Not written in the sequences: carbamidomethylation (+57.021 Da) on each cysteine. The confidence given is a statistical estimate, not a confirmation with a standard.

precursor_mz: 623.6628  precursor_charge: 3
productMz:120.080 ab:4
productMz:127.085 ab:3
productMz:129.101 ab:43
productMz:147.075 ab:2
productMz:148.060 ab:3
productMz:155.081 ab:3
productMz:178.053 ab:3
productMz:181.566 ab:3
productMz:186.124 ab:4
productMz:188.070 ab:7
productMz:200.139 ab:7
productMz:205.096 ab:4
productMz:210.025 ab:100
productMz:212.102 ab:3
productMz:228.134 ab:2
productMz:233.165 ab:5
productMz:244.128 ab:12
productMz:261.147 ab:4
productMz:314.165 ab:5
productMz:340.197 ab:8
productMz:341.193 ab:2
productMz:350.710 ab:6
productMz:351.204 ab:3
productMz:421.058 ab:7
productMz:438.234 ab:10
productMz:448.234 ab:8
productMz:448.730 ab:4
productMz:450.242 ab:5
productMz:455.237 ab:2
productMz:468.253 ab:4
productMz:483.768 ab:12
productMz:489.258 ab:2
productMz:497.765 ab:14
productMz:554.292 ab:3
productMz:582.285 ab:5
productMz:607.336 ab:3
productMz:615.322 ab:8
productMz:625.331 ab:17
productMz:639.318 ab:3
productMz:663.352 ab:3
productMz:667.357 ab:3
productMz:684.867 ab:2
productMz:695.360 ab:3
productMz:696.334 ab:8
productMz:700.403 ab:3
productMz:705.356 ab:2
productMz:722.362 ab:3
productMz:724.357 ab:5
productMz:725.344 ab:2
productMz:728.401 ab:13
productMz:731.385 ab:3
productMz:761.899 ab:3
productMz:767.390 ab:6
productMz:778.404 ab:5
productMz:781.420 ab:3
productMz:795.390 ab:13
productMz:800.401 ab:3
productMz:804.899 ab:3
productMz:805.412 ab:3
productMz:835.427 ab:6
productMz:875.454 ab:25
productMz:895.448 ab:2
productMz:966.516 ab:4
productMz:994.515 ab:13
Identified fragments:
y1 148.060
y2 261.147
y7 778.404
y8 875.454
y8++ 438.234
y17++ 835.427
b2 200.139
b8 781.420
b10 895.448
b10++ 448.234
b11 994.515
b11++ 497.765
b15++ 667.357
b16++ 731.385
b3-H2O++ 127.085
b7-NH3++ 314.165
b11-NH3++ 489.258
int(PGG) 212.102
int(PGGK) 340.197
int(PGGKQ) 468.253
int(PGGKQF) 615.322
F immonium 120.080
Candidate sequences:
- AKAGKGMHGGVPGGKQFIE (99%)
Modified residues: none
Monoisotopic mass: 1867.9727 Da
Error: -3.3 ppm
Matched intensity: 29%
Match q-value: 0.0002
Source protein: Extracellular glycoprotein lacritin (LACRT, Q9GZZ8)
Protein positions: 100-118
Protein's organism: Homo sapiens
Observed mass: 1867.967 Da

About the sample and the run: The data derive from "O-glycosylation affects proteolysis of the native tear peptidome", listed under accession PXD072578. The sample was prepared from Homo sapiens. Experimental condition: material: tear fluid; extract: endogenous peptides (10 kDa filtrate). Measurement was carried out with no protease digestion. The mass spectrometer used was Orbitrap Eclipse, with HCD as the fragmentation method.